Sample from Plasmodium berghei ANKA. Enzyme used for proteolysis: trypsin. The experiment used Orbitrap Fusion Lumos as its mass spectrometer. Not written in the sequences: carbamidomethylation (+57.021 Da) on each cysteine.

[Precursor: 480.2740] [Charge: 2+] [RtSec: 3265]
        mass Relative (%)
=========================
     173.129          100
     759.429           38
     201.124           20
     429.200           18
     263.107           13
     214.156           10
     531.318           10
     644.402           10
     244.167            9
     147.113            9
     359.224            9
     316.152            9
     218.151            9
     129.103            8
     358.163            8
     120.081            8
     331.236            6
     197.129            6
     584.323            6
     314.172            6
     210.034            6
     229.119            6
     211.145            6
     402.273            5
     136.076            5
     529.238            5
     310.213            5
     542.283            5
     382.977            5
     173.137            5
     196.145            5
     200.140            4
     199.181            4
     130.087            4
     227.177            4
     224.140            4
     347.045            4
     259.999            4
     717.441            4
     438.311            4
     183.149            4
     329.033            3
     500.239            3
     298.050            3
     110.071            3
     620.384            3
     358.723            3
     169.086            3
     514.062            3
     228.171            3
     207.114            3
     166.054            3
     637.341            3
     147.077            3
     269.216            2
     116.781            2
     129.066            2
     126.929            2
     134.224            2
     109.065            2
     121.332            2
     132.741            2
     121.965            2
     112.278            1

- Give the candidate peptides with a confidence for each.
  * SLDIEAIAK: 0.99

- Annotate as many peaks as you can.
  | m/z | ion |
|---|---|
| 147.113 | y1 |
| 218.151 | y2 |
| 331.236 | y3 |
| 402.273 | y4 |
| 531.318 | y5 |
| 644.402 | y6 |
| 759.429 | y7 |
| 201.124 | b2 |
| 316.152 | b3 |
| 129.103 | y1-H2O |
| 130.087 | y1-NH3 |
| 200.140 | y2-H2O |
| 173.129 | a2 |
| 229.119 | internal LD |
| 314.172 | internal IEA |
| 358.163 | internal DIE |
| 429.200 | internal DIEA |

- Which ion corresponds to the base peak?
  Peak m/z 173.129 -> a2: the first 2 residues (SL), charge 1+, minus CO.